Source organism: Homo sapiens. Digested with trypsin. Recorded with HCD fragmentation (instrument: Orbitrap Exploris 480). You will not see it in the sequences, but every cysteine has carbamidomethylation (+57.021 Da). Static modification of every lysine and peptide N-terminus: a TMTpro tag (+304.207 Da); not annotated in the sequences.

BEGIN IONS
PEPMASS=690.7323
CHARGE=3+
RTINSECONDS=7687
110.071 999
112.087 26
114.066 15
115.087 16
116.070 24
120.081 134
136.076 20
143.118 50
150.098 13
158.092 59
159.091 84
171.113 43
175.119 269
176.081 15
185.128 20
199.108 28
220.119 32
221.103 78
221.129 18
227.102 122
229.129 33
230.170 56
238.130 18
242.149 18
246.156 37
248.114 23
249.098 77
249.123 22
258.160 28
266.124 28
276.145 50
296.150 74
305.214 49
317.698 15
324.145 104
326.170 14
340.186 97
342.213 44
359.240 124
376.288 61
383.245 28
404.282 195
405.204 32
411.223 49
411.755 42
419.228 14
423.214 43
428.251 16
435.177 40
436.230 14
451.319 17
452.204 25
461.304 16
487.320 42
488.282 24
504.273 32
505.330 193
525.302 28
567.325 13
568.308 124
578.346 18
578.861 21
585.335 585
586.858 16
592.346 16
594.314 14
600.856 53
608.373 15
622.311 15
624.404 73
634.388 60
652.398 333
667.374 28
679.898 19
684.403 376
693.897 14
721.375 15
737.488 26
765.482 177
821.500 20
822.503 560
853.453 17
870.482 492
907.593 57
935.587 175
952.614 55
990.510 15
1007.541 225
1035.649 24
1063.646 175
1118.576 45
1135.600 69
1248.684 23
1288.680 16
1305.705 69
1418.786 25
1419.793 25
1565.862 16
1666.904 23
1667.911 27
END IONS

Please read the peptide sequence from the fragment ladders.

Taking the precursor at m/z 690.7323 with its charge of 3+, we get a neutral mass of 2069.175 Da.

y series read C-terminus first; origin at water plus a proton (19.018):
y1 175.119: +156.101 = R
y2 246.156: +71.037 = A
y3 359.240: +113.084 = L/I
y4 488.282: +129.042 = E
y5 585.335: +97.053 = P
y6 684.403: +99.068 = V
y7 870.482: +186.079 = W
y8 1007.541: +137.059 = H
y9 1135.600: +128.059 = Q
y10 1248.684: +113.084 = L/I
y11 1305.705: +57.021 = G
y12 1418.786: +113.081 = L/I
y13 1565.862: +147.076 = F
y14 1666.904: +101.042 = T
MH+ minus the last y ion: 403.28 = V with the terminal +304.21

b ions, from the N-terminus, starting at a proton (1.007):
b1 404.282: +403.275 = V with the terminal +304.21
b2 505.330: +101.048 = T
b3 652.398: +147.068 = F
b4 765.482: +113.084 = L/I
b5 822.503: +57.021 = G
b6 935.587: +113.084 = L/I
b7 1063.646: +128.059 = Q

The peptide matched here is VTFLGLQHWVPELAR; its mass is calculated as 2069.175 Da. Caveat: nothing in these steps tells L from I.

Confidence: 99%
Ion assignments:
110.071: imm(H)
112.087: imm(R-NH3)
120.081: imm(F)
143.118: int LG-CO
158.092: y1-NH3+
159.091: imm(W)
171.113: int LG
175.119: y1+
185.128: int LA
199.108: int PE-CO
221.129: int TF-CO
227.102: int PE
229.129: y2-NH3+
238.130: int QH-CO
242.149: int LQ
246.156: y2+
249.123: int TF
266.124: int QH
296.150: int HW-CO
305.214: intact tag
324.145: int HW
326.170: int VPE
340.186: int PEL
342.213: y3-NH3+
359.240: y3+
376.288: a1+
404.282: b1+
411.223: int PELA
419.228: int TFLG
423.214: int HWV
436.230: int GLQH
452.204: int QHW
487.320: b2-H2O+
488.282: y4+
504.273: y8++
505.330: b2+
567.325: y5-H2O+
568.308: y9++
585.335: y5+
592.346: b8-NH3++
600.856: b8++
624.404: a3+
634.388: b3-H2O+
652.398: b3+
667.374: y6-NH3+
684.403: y6+
693.897: b9++
737.488: a4+
765.482: b4+
822.503: b5+
853.453: y7-NH3+
870.482: y7+
907.593: a6+
935.587: b6+
990.510: y8-NH3+
1007.541: y8+
1035.649: a7+
1063.646: b7+
1118.576: y9-NH3+
1135.600: y9+
1248.684: y10+
1288.680: y11-NH3+
1305.705: y11+
1418.786: y12+
1419.793: y12+ iso1
1565.862: y13+
1666.904: y14+
1667.911: y14+ iso1